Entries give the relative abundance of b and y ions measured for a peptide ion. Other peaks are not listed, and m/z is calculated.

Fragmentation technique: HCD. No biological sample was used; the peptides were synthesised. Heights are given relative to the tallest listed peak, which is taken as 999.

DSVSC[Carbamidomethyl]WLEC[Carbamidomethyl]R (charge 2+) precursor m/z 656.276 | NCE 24
175.119 (70) = y1,
203.066 (120) = b2,
302.135 (120) = b3,
335.150 (190) = y2,
389.167 (140) = b4,
462.197 (90) = y6^2+,
464.192 (390) = y3,
505.713 (160) = y7^2+,
549.197 (30) = b5,
555.247 (190) = y8^2+,
577.276 (320) = y4,
598.763 (20) = y9^2+,
735.277 (40) = b6,
763.356 (450) = y5,
848.361 (50) = b7,
923.386 (380) = y6,
977.403 (20) = b8,
1010.418 (999) = y7,
1109.487 (70) = y8

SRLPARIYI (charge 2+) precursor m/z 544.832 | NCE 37
132.102 (80) = y1,
244.140 (280) = b2,
295.165 (190) = y2,
341.211 (470) = b6^2+,
357.224 (170) = b3,
366.724 (120) = y6^2+,
397.753 (70) = b7^2+,
454.277 (10) = b4,
479.285 (90) = b8^2+,
501.316 (40) = y8^2+,
525.314 (120) = b5,
564.350 (30) = y4,
635.388 (70) = y5,
732.440 (999) = y6,
845.524 (430) = y7

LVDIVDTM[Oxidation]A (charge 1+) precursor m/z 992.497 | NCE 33
213.160 (180) = b2,
237.090 (150) = y2,
328.187 (999) = b3,
338.138 (130) = y3,
441.271 (290) = b4,
453.165 (40) = y4,
540.339 (60) = b5,
552.233 (50) = y5,
655.366 (30) = b6,
756.414 (40) = b7